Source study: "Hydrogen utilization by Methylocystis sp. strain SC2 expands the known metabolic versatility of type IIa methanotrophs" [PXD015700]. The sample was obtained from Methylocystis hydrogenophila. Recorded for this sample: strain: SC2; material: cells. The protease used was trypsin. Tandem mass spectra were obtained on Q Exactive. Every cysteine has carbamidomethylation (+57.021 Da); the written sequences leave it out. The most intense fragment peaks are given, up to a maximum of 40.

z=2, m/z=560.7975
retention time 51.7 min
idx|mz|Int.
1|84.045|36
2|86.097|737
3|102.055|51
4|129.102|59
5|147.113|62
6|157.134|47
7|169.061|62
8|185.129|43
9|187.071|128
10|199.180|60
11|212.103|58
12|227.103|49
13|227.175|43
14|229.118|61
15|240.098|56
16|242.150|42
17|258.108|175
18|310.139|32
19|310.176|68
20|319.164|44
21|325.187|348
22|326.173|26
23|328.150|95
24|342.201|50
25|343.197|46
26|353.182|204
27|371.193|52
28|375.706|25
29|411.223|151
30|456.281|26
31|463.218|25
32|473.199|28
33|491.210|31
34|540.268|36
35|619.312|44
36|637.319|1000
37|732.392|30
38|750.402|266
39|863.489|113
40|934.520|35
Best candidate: EGALLPETYK, 0.99
Mods: none
Molecular formula: C51H81N11O17
Calculated monoisotopic mass: 1119.5812 Da
Bonds covered: 8 of 9
Order taken from the database: E1-G2
Fragment matches:
- y1, 147.11
- y2, 310.18
- y3, 411.22
- y4, 540.27
- y5, 637.32
- y5 2+, 319.16
- y6, 750.40
- y6 2+, 375.71
- y7, 863.49
- y8, 934.52
- b2, 187.07
- b3, 258.11
- b4, 371.19
- y1-H2O, 129.10
- y5-H2O, 619.31
- y6-H2O, 732.39
- b2-H2O, 169.06
- b3-H2O, 240.10
- b4-H2O, 353.18
- a1, 102.06
- a4, 343.20
- int AL-CO, 157.13
- int AL, 185.13
- int LL-CO, 199.18
- int PE, 227.10
- int LL, 227.18
- int GAL, 242.15
- int PET-H2O, 310.14
- int PET, 328.15
- immonium E-H2O, 84.05
- immonium L/I, 86.10